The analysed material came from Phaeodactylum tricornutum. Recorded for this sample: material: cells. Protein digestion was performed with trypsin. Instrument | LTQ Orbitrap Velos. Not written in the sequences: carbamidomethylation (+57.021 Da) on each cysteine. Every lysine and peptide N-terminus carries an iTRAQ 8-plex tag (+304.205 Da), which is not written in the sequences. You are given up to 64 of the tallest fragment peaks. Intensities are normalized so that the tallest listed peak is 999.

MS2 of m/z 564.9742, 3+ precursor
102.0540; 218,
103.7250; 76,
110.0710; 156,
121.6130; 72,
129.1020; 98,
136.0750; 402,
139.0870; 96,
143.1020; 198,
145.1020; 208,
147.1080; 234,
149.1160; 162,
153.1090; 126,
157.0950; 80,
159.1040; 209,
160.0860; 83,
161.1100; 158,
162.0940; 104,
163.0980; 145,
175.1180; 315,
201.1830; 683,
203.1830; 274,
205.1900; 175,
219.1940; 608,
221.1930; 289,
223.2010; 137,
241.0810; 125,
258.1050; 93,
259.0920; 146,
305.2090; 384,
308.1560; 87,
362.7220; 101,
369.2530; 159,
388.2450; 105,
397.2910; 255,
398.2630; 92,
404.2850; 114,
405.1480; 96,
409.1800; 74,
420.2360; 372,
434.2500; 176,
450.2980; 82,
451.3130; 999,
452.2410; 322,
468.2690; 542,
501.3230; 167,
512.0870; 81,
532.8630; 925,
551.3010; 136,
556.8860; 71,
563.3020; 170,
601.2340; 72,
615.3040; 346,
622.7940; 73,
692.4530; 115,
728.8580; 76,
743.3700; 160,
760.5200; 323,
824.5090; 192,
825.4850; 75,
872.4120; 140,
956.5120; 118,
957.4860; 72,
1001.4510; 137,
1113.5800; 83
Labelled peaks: 451.3130 -> y1 | 692.4530 -> y3 | 468.2690 -> b1 | 615.3040 -> b2 | 743.3700 -> b3 | 872.4120 -> b4 | 1001.4510 -> b5 | 102.0540 -> imm(E) | 136.0750 -> imm(Y) | 305.2090 -> tag ion
Likeliest peptide: YM(+15.99)QEEQLK
Confidence: high, 99%
PTMs: oxidation on M2
Formula: C60[13C]14H121N17[15N]2O23S
Intensity explained: 26%
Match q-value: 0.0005